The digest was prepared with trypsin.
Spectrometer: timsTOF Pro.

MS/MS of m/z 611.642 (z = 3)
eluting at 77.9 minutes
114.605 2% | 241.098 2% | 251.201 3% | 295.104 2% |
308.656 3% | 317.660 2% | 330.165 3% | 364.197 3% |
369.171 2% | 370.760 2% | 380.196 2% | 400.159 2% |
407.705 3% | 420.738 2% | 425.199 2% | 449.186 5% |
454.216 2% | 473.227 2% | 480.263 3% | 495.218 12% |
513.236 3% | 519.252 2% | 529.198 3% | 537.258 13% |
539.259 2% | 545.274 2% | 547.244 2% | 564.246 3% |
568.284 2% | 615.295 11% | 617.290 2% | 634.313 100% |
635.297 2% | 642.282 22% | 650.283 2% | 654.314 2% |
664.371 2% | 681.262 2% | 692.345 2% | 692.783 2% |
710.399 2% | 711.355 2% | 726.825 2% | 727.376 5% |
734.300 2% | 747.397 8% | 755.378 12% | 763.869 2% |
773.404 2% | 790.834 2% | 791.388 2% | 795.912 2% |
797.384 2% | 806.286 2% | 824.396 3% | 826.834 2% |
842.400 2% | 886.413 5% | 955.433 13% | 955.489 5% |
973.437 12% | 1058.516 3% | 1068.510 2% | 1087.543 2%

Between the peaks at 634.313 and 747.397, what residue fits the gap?
The separation is 113.084, consistent with leucine or isoleucine (L/I) at residue mass 113.084.

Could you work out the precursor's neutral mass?
The neutral mass is 1831.904 Da, from (m/z − 1.00728) × 3.

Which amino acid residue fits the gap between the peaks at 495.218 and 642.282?
The two peaks differ by 147.064; this matches phenylalanine (F), residue mass 147.068.

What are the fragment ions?
308.656 y6-18^2, 317.660 y6^2, 380.196 b3, 400.159 HDF internal, 495.218 b4, 519.252 y5-18, 537.258 y5, 617.290 y6-17, 634.313 y6, 642.282 b5, 692.345 b12^2, 727.376 y13^2, 747.397 y7, 755.378 b6, 795.912 y14^2, 886.413 b7, 955.433 b8-18, 973.437 b8, 1068.510 b9-18

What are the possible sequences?
IEHDFLMSLLPSSSTR
Match confidence: firm